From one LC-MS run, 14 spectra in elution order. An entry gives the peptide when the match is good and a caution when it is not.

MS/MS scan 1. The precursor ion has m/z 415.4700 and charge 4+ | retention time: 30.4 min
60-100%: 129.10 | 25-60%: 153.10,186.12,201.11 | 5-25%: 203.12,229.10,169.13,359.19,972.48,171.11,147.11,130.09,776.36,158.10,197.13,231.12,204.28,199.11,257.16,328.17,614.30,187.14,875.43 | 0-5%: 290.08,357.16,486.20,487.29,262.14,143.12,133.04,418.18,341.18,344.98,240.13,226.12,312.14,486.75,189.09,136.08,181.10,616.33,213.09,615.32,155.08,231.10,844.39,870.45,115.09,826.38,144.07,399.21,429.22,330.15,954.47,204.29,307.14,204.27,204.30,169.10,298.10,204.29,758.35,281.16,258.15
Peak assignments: 147.11 (y1 +K), 262.14 (y2 +D), 359.19 (y3 +P), 487.29 (y4 +K), 616.33 (y5 +E), 776.36 (y6 +C[Carbamidomethyl]), 875.43 (y7 +V), 972.48 (y8 +P), 486.75 (y8^2), 199.11 (b2 +TP), 330.15 (b3 +M), 429.22 (b4 +V), 129.10 (y1-18), 130.09 (y1-17), 341.18 (y3-18), 758.35 (y6-18), 954.47 (y8-18), 181.10 (b2-18), 312.14 (b3-18), 171.11 (a2), 257.16 (int AGK), 328.17 (int PMV), 357.16 (int PVC[Carbamidomethyl]), 399.21 (int PMVA), 418.18 (int C[Carbamidomethyl]EK), 486.20 (int PVC[Carbamidomethyl]E), 614.30 (int PVC[Carbamidomethyl]EK), 133.04 (imm C(cam))
Shortlist:
1. TPMVAGKPVC[Carbamidomethyl]EKPDK via the M+2 peak: 99%

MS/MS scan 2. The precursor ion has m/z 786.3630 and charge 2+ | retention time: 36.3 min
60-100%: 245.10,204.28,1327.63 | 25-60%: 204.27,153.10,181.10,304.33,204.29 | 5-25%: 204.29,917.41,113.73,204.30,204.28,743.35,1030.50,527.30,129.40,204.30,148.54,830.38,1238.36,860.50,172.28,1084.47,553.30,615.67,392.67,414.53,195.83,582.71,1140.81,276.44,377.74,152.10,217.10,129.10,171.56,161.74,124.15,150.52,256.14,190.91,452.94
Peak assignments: 743.35 (y6), 830.38 (y7 +S), 917.41 (y8 +S), 1030.50 (y9 +L), 1327.63 (y12 +PAE), 245.10 (b2 +PM[Oxidation]), 129.10 (y1-18), 181.10 (b2-64), 217.10 (a2)
Shortlist:
1. PM[Oxidation]PAELSSPQC[Carbamidomethyl]NPK: 75%
2. P[Oxidation]MPAELSSPQC[Carbamidomethyl]NPK: 10%
3. anything else: 15%
The fragments leave the site open.

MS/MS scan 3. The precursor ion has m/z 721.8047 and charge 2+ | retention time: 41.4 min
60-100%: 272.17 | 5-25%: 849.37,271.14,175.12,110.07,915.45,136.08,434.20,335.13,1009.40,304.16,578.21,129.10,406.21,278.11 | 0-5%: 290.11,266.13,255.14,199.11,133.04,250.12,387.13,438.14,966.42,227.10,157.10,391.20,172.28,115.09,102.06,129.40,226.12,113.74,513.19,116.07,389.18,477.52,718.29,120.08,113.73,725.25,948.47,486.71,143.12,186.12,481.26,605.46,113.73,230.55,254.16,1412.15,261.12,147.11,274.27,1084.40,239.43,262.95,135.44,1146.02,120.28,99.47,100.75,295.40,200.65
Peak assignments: 175.12 (y1 +R), 272.17 (y2 +P), 849.37 (y7), 1009.40 (y8 +C[Carbamidomethyl]), 157.10 (b2 +VG), 271.14 (b3 +N), 434.20 (b4 +Y), 254.16 (y2-18), 255.14 (y2-17), 129.10 (a2), 406.21 (a4), 250.12 (int NY-28), 261.12 (int PY), 278.11 (int NY), 335.13 (int GNY), 438.14 (int NYC[Carbamidomethyl]), 578.21 (int PYSDD), 133.04 (imm C(cam)), 136.08 (imm Y)
Shortlist:
1. VGNYC[Carbamidomethyl]PYSDDPR: 99%

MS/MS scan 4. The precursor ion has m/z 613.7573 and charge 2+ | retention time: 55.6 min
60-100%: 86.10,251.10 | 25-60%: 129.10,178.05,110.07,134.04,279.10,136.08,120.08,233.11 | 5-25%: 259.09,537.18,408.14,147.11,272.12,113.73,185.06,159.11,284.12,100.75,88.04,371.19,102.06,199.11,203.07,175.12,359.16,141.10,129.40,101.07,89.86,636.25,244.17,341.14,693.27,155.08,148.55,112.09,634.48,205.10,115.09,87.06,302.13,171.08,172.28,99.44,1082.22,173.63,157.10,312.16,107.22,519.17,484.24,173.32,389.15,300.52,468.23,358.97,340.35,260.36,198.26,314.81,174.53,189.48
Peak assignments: 134.04 (y1 +D), 233.11 (y2 +V), 279.10 (b2 +DY), 408.14 (b3 +E), 537.18 (b4 +E), 636.25 (b5 +V), 693.27 (b6 +G), 302.13 (y3-18), 519.17 (b4-18), 88.04 (a1), 251.10 (a2), 272.12 (int GVD), 359.16 (int GVDS), 371.19 (int VGVD), 102.06 (imm E), 136.08 (imm Y)
Shortlist:
1. DYEEVGVDSVD: 99%

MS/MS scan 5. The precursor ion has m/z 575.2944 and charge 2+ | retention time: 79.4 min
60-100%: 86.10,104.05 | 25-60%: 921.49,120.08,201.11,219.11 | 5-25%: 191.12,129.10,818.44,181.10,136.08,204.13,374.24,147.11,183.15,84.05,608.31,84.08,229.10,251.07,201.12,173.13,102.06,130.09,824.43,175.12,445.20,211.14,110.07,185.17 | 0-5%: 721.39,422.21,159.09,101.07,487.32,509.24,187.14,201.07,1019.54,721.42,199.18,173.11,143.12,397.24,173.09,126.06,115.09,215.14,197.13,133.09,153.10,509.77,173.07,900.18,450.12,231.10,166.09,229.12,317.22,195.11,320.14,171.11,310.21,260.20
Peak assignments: 147.11 (y1 +K), 204.13 (y2 +G), 317.22 (y3 +L), 374.24 (y4 +G), 487.32 (y5 +L), 721.42 (y7 +FS), 824.43 (y8 +C), 921.49 (y9 +P), 509.77 (y10^2 +P), 229.10 (b2 +MP), 129.10 (y1-18), 130.09 (y1-17), 201.11 (a2), 143.12 (int LG-28), 171.11 (int LG), 173.07 (int PC-28), 173.13 (int SL-28), 195.11 (int PP), 201.07 (int PC), 201.12 (int SL), 84.08 (imm K-17), 86.10 (imm L/I), 104.05 (imm M), 120.08 (imm F)
Shortlist:
1. MPPCFSLGLGK: 99%

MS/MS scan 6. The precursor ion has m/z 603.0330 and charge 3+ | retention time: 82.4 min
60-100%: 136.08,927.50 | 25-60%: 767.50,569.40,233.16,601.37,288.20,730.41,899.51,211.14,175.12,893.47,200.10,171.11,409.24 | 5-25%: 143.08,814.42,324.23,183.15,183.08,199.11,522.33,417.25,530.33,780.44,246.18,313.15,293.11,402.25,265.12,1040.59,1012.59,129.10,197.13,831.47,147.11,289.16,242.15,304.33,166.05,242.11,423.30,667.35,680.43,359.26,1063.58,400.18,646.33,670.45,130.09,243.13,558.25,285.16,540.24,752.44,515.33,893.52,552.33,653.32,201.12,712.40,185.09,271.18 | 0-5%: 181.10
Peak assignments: 147.11 (y1 +K), 246.18 (y2 +V), 359.26 (y3 +I), 569.40 (y5 +PL), 670.45 (y6 +T), 767.50 (y7 +P), 814.42 (b7), 927.50 (b8 +L), 1040.59 (b9 +I), 129.10 (y1-18), 130.09 (y1-17), 233.16 (a2), 899.51 (a8), 1012.59 (a9), 324.23 (int LIP), 409.24 (int IPTP), 423.30 (int PLIV), 522.33 (int PTPLI)
Shortlist:
1. FLD[Methyl]NRPGLIPTPLIVK: 45%
2. FLDNR[Methyl]PGLIPTPLIVK: 25%
3. anything else: 30%
The fragments leave the site open.

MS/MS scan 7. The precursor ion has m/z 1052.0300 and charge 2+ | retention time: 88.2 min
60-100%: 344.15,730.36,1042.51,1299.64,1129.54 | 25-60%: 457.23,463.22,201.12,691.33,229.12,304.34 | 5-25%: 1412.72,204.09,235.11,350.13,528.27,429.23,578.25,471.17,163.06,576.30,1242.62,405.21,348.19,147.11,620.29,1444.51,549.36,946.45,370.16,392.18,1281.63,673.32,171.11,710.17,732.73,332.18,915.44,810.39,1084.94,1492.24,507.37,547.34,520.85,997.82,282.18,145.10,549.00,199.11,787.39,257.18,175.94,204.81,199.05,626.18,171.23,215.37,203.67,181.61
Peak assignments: none
Shortlist: no reliable match

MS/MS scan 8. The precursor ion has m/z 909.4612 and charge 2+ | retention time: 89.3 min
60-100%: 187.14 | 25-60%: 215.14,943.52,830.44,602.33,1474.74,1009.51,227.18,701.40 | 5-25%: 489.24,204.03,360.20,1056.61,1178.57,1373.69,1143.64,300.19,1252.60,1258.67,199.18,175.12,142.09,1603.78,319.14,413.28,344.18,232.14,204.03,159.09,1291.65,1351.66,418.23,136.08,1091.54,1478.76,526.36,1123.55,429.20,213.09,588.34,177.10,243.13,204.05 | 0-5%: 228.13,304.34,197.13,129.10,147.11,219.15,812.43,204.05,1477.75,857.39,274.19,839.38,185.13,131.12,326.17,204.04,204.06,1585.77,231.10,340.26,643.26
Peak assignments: none
Shortlist: no peptide assigned

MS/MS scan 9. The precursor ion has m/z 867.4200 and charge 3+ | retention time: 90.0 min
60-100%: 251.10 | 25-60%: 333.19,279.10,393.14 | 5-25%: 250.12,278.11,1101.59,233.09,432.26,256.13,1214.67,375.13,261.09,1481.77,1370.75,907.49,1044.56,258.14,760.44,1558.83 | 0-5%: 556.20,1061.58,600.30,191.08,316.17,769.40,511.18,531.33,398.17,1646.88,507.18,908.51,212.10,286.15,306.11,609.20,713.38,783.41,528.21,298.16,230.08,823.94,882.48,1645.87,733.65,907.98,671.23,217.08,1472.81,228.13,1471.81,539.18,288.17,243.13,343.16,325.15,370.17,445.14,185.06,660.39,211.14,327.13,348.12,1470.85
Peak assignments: 333.19 (y2 +WK), 432.26 (y3 +V), 531.33 (y4 +V), 760.44 (y6 +TQ), 1044.56 (y8 +HF), 1101.59 (y9 +G), 1214.67 (y10 +I), 1370.75 (y12 +GV), 1471.81 (y13 +T), 1558.83 (y14 +S), 1645.87 (y15 +S), 279.10 (b2 +DY), 316.17 (y2-17), 261.09 (b2-18), 539.18 (b4-18), 251.10 (a2), 212.10 (int NP), 228.13 (int QV), 230.08 (int DN), 256.13 (int PAS), 258.14 (int TGV), 286.15 (int VW), 327.13 (int DNP), 343.16 (int PASS), 370.17 (int NPAS), 393.14 (int YDN), 398.17 (int DNPA), 1472.81 (y13 iso1), 1646.88 (y15 iso1)
Shortlist:
1. DYDYDNPASSTGVIGHFTQVVWK via the M+1 peak: 85%
2. anything else: 15%

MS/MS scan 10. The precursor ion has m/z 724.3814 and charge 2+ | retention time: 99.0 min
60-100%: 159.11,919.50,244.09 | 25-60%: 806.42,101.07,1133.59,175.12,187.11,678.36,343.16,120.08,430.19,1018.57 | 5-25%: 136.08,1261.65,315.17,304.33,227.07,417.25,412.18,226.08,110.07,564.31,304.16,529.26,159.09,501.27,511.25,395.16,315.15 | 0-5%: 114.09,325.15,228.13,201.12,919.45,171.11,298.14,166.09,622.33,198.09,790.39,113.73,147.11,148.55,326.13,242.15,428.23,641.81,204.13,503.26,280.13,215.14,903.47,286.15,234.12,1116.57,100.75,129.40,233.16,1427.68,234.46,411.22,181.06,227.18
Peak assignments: 175.12 (y1 +R), 304.16 (y2 +E), 417.25 (y3 +L), 564.31 (y4 +F), 678.36 (y5 +N), 806.42 (y6 +Q), 919.50 (y7 +I), 1018.57 (y8 +V), 1133.59 (y9 +D), 1261.65 (y10 +Q), 187.11 (b2 +SV), 315.17 (b3 +Q), 430.19 (b4 +D), 529.26 (b5 +V), 286.15 (y2-18), 1116.57 (y9-17), 622.33 (y10-18^2), 298.14 (b3-17), 412.18 (b4-18), 511.25 (b5-18), 159.11 (a2), 501.27 (a5), 228.13 (int VQ), 242.15 (int IQ), 244.09 (int QD), 343.16 (int VQD), 503.26 (int IQNF), 101.07 (imm Q), 120.08 (imm F)
Shortlist:
1. SVQDVIQNFLER: 99%

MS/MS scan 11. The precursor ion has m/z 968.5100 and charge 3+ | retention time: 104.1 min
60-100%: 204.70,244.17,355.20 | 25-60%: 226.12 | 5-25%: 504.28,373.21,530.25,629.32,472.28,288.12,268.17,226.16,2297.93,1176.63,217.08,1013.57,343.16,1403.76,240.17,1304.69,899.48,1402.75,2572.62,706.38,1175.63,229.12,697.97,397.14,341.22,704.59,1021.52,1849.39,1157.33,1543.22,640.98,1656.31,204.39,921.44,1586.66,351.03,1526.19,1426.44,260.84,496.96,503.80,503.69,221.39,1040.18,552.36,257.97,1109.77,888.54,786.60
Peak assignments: 244.17 (y2 +PK), 373.21 (y3 +E), 472.28 (y4 +V), 899.48 (y8), 1175.63 (y10 +YL), 1402.75 (y12 +VQ), 217.08 (b2 +SE), 288.12 (b3 +A), 530.25 (b5 +LE), 629.32 (b6 +V), 226.16 (y2-18), 355.20 (y3-18), 1021.52 (y19-17^2), 268.17 (int PGI), 341.22 (int IVQ), 504.28 (int IVQY), 1176.63 (y10 iso1), 1403.76 (y12 iso1)
Shortlist:
1. SEALEVLTSQSSPGIVQYLNAELVEPK via the M+2 peak: 85%
2. anything else: 15%

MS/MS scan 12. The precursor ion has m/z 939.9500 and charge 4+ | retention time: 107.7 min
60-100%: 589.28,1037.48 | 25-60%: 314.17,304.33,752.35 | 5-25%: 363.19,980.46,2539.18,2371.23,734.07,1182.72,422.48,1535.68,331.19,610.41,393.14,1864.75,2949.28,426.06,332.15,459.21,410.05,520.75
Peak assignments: 363.19 (y3 +SEK), 589.28 (y5 +PE), 752.35 (y6 +Y), 980.46 (y8 +DL), 1037.48 (y9 +G), 314.17 (b3 +DVV), 459.21 (int DETL)
Shortlist:
1. DVVVDETLQDIDKDGDGAVSLEEYLGDLYPESEK via the M+1 peak: 60%
2. anything else: 40%

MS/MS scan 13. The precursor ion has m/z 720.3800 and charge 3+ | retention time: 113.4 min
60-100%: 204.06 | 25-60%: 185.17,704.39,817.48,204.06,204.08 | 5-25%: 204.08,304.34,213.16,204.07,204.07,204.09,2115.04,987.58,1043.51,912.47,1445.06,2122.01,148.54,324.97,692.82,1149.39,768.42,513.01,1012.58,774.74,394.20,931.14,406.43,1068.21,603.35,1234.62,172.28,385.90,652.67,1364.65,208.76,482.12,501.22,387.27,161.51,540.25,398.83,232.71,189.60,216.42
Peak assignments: 387.27 (y3 +VLR), 603.35 (y5 +TD), 704.39 (y6 +T), 817.48 (y7 +I), 987.58 (y9 +AV), 213.16 (b2 +VI), 912.47 (b9), 1043.51 (b10 +M), 185.17 (a2)
Shortlist:
1. VILAEGAEEMEAVITTDVLR: 90%

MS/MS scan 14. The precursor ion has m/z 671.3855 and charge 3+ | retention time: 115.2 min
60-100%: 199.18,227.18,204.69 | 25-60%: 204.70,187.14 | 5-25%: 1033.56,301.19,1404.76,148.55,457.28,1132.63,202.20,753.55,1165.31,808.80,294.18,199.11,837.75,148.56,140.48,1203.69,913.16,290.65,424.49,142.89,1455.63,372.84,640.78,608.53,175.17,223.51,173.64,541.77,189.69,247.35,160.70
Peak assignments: 301.19 (y3 +GPK), 457.28 (y5 +GV), 1033.56 (y10), 1132.63 (y11 +V), 1203.69 (y12 +A), 227.18 (b2 +IL), 199.18 (a2), 199.11 (int PT)
Shortlist:
1. ILAPTLAEAVALLQEGVGPK + a sodium ion in place of a proton (+21.982 Da) (site open): 40%
2. anything else: 60%

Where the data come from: For digestion, trypsin was used. Mass spectrometer: Q Exactive.